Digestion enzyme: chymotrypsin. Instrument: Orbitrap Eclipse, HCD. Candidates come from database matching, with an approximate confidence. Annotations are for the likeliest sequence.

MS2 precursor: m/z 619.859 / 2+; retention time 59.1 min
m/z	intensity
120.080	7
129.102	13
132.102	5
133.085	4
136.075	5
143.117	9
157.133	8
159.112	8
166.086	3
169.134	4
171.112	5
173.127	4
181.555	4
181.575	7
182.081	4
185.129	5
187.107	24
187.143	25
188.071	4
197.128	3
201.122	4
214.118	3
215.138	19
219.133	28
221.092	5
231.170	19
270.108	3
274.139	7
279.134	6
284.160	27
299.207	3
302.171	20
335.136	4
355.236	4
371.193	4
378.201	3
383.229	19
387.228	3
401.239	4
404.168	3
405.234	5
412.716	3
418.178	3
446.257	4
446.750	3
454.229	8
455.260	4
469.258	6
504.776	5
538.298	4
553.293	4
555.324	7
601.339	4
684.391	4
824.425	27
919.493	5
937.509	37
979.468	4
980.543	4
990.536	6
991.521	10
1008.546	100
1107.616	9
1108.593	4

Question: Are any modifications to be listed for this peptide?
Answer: No, none to report.

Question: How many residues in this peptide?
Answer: Its length is 12 residues.

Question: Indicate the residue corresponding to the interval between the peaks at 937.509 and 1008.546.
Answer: The spacing comes out at 71.037. That corresponds to alanine (A), residue mass 71.037.

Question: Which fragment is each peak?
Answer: [(132.102, "y1"), (231.170, "y2"), (684.391, "y7"), (299.207, "b3"), (555.324, "b5"), (824.425, "b8"), (412.716, "b8^2"), (937.509, "b9"), (469.258, "b9^2"), (1008.546, "b10"), (504.776, "b10^2"), (1107.616, "b11"), (538.298, "b5-NH3"), (919.493, "b9-H2O"), (990.536, "b10-H2O"), (991.521, "b10-NH3"), (143.117, "int(AV-CO)"), (157.133, "int(LA-CO)"), (171.112, "int(AV)"), (185.129, "int(LA)"), (270.108, "int(PDG)"), (454.229, "int(PDGLA)"), (553.293, "int(PDGLAV)")]

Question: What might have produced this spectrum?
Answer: KAVQQPDGLAVL
P(correct): 0.99